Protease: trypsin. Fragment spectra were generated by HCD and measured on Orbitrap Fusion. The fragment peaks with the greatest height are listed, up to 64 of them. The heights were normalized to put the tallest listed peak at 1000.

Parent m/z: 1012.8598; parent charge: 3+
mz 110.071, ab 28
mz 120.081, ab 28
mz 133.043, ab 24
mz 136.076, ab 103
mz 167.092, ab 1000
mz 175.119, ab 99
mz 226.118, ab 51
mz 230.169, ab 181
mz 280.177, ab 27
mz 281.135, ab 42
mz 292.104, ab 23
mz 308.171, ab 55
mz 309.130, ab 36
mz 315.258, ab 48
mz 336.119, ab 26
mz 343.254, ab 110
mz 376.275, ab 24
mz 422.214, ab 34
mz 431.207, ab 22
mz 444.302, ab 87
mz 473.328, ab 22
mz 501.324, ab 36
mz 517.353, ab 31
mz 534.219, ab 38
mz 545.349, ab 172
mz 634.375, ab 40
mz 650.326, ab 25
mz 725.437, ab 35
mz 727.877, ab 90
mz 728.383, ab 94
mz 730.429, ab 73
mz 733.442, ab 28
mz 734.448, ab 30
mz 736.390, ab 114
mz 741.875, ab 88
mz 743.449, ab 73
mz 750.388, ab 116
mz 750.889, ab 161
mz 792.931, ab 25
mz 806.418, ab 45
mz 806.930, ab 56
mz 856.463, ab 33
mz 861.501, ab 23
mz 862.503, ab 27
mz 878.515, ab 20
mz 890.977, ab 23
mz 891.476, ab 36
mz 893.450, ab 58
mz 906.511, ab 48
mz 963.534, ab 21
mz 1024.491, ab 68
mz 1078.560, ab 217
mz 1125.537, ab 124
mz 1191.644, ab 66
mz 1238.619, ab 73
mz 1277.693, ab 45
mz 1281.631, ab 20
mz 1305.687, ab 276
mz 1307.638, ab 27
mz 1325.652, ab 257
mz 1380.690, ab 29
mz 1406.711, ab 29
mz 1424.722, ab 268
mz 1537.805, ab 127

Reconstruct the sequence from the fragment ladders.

Precursor record: m/z 1012.8598 | charge 3+ | neutral mass 3035.558 Da.

y series, read from the C-terminus, starting from water plus a proton (19.018):
y1 175.119: +156.101 = R
y? 650.326: +475.207 = a gap, not read here
y? 806.418: +156.092 = a gap that fits R, or G + V (order open)
y? 893.450: +87.032 = S
y? 1024.491: +131.041 = M
y? 1125.537: +101.046 = T
y? 1238.619: +113.082 = L/I
y? 1325.652: +87.033 = S
y? 1424.722: +99.070 = V
y? 1537.805: +113.083 = L/I
MH+ exceeds the last y ion by 1498.76, corresponding to a gap, not read here

b series, N-terminal residue first, counted from a proton (1.007):
b1 343.254: +342.247 = L/I with the terminal +229.16
b2 444.302: +101.048 = T
b3 545.349: +101.047 = T
b5 743.449: +198.100 = a gap that fits P + T (order open)
b6 906.511: +163.062 = Y
b7 963.534: +57.023 = G
b8 1078.560: +115.026 = D
b9 1191.644: +113.084 = L/I
b10 1305.687: +114.043 = N

Between the cleavages of b 1305.687 and y 1537.805, by the precursor mass: 194.08 = H(+57.02)

Partial sequence: (tmt)-LTT{198.100}YGDLNH(cam)LVSLTMS{156.092}{475.207}R. L is written for L/I.

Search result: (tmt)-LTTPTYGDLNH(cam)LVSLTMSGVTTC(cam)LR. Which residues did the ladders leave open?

198.100 Da is PT, whose residues add up to 198.100.
156.092 Da is GV, whose residues add up to 156.090.
475.207 Da is TTC(cam)L, whose residues add up to 475.210.
The peptide's calculated mass is 3035.562 Da.

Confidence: 0.90
Fragment annotation:
immonium H	110.07
immonium C(cam)	133.04
immonium Y	136.08
y1+	175.12
tag ion	230.17
int(H(cam)L-CO)	280.18
int(NH(cam)-CO)	281.14
int(H(cam)L)	308.17
int(NH(cam))	309.13
a1+	315.26
int(YGD)	336.12
b1+	343.25
int(LNH(cam))	422.21
y3-NH3+	431.21
b2+	444.30
a3+	517.35
int(PTYGD)	534.22
b3+	545.35
y5+	650.33
b5-H2O+	725.44
b11-NH3++	741.88
b5+	743.45
b11++	750.39
b11++ isotope	750.89
y7+	806.42
b12++	806.93
b13++	856.46
a6+	878.52
b14-H2O++	890.98
b14-H2O++ isotope	891.48
y8+	893.45
b6+	906.51
b7+	963.53
y9+	1024.49
b8+	1078.56
y10+	1125.54
b9+	1191.64
y11+	1238.62
a10+	1277.69
b10+	1305.69
y12-H2O+	1307.64
y12+	1325.65
y13-H2O+	1406.71
y13+	1424.72
y14+	1537.81